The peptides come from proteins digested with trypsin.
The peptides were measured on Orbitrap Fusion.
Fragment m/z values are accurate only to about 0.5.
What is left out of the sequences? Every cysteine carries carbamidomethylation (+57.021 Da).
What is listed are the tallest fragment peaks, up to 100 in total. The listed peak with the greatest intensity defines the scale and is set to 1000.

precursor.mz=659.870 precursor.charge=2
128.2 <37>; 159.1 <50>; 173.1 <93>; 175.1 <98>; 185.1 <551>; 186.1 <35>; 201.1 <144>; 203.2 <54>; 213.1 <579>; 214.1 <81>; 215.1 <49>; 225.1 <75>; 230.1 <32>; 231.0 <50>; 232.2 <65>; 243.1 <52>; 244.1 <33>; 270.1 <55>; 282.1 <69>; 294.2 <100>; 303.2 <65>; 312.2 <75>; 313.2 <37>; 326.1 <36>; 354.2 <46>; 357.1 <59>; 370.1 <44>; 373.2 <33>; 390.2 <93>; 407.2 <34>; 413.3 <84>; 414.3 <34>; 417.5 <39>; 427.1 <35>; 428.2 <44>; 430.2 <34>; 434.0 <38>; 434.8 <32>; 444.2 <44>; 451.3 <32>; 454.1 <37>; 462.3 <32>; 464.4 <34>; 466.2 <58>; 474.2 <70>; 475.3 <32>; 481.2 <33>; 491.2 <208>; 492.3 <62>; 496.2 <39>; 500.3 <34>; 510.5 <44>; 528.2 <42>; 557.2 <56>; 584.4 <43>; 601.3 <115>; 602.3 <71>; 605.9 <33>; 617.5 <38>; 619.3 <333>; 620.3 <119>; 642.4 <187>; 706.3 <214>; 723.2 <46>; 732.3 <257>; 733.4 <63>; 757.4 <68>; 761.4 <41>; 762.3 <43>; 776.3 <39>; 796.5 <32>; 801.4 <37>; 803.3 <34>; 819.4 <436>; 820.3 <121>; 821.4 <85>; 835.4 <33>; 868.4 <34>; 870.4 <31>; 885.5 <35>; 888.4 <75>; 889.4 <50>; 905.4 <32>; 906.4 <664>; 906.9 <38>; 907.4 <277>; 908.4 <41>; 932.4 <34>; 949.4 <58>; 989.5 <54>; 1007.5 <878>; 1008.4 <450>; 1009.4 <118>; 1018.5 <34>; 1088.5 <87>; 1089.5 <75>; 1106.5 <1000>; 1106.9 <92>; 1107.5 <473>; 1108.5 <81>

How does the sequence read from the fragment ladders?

The precursor has m/z 659.870 and charge 2+, which gives a neutral mass of 1317.725 Da.

From a start of water plus a proton (19.018), the y ions read from the C-terminal end:
y1 175.1: +156.1 = R
y2 232.2: +57.1 = G
y3 303.2: +71.0 = A
y4 390.2: +87.0 = S
y5 491.2: +101.0 = T
y6 619.3: +128.1 = K/Q
y7 732.3: +113.0 = L/I
y8 819.4: +87.1 = S
y9 906.4: +87.0 = S
y10 1007.5: +101.1 = T
y11 1106.5: +99.0 = V
From the final y ion to the full peptide (MH+): 212.2 = possibly D + P, or L/I + V

With a proton (1.007) as the starting point, the b ladder from the N-terminus reads:
b2 213.1: +212.1 = possibly D + P, or L/I + V
b3 312.2: +99.1 = V
b4 413.3: +101.1 = T
b5 500.3: +87.0 = S

What the steps support is [212.1 Da]VTSSL(K/Q)TSAGR; they leave the rest open. Mass does not tell L from I, so L stands for either.

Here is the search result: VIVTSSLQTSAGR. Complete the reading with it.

VI accounts for the 212.1 gap (calc. 212.152).
Its calculated mass is 1317.725 Da, and the precursor gives 1317.725.

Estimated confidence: 99%
Ion assignments: 175.1 [y1], 232.2 [y2], 303.2 [y3], 390.2 [y4], 491.2 [y5], 619.3 [y6], 732.3 [y7], 819.4 [y8], 906.4 [y9], 1007.5 [y10], 1106.5 [y11], 213.1 [b2], 312.2 [b3], 413.3 [b4], 500.3 [b5], 373.2 [y4-NH3], 474.2 [y5-NH3], 801.4 [y8-H2O], 888.4 [y9-H2O], 989.5 [y10-H2O], 1088.5 [y11-H2O], 294.2 [b3-H2O], 185.1 [a2], 601.3 [y6-H2O or y12-H2O++], 492.3 [y5 13C], 620.3 [y6 13C], 733.4 [y7 13C], 820.3 [y8 13C], 1008.4 [y10 13C]